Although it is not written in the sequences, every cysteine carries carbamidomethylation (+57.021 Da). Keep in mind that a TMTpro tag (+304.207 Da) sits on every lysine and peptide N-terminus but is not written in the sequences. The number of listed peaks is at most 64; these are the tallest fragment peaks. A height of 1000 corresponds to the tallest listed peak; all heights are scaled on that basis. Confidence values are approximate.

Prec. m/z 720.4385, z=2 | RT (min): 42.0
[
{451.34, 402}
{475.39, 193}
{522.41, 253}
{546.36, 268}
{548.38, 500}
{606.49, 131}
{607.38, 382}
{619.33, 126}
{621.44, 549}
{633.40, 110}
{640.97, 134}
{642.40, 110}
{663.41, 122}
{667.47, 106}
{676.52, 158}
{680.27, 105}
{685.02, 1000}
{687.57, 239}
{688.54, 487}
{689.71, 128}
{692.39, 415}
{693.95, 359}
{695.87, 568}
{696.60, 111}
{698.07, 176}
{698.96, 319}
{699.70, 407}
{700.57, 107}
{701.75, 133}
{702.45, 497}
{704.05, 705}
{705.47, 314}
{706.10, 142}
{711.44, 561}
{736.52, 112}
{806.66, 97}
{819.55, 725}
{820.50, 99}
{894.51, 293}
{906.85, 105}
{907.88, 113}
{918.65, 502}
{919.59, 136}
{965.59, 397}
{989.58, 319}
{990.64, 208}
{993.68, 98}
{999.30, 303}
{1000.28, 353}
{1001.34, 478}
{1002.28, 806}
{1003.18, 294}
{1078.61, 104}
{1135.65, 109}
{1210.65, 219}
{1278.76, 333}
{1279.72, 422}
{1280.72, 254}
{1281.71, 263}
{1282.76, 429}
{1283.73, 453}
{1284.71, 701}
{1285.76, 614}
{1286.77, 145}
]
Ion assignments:
- y1, 451.34
- b2, 475.39
- y2, 522.41
- b3, 546.36
- y3, 621.44
- precursor-H2O++, 711.44
- y4, 736.52
- b6, 819.55
- y6, 894.51
- b7, 918.65
- b7 iso1, 919.59
- y7, 965.59
- b8, 989.58
- b8 iso1, 990.64
- y8, 1078.61
Leading candidate: GIAGTDVAK (confidence 0.99)
PTMs: only the fixed ones
Theoretical neutral mass: 1438.8641 Da
Mass error: -1.1 ppm
Backbone bonds with an ion: 7 of 8

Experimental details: Species sampled: Homo sapiens. Experimental condition: material: retina (macular punch inferior to fovea); mixed in multiplex: post-mortem interval 12 h and 18 h, 7 donors; fraction: high pH fraction 26% acetonitrile. Digested with trypsin. Precursors were fragmented using CID; instrument: Orbitrap Eclipse. Fragment tolerance: 0.5 m/z.